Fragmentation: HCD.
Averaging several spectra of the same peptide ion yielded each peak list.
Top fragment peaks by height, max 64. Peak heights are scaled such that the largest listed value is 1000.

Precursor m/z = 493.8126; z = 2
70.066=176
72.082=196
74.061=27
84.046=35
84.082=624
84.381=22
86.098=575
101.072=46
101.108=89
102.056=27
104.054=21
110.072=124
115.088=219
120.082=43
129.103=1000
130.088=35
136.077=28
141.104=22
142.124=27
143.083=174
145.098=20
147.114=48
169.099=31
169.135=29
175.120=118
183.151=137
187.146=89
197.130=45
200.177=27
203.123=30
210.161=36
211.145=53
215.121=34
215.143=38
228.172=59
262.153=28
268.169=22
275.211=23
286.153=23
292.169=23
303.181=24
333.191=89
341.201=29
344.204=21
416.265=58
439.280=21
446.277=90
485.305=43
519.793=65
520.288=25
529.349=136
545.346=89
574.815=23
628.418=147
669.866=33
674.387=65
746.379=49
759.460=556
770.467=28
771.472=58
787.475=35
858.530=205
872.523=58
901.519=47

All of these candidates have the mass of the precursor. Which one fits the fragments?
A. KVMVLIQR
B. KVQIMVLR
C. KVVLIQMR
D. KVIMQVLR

A, namely KVMVLIQR. How many b and y ions does each candidate match? 8 for A, 4 for B, 4 for C and 4 for D.

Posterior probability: 0.99
Peak labels:
ion	m/z
imm(V)	72.082
imm(Q-17)	84.046
imm(K-17)	84.082
imm(L/I)	86.098
imm(Q)	101.072
a1	101.108
imm(M)	104.054
y1	175.120
a2	200.177
b2-18	210.161
b2-17	211.145
b2	228.172
y2-17	286.153
y2	303.181
b3-18	341.201
internal MVL	344.204
y3	416.265
p-17^2+	485.305
y4	529.349
y5	628.418
y6	759.460
y7	858.530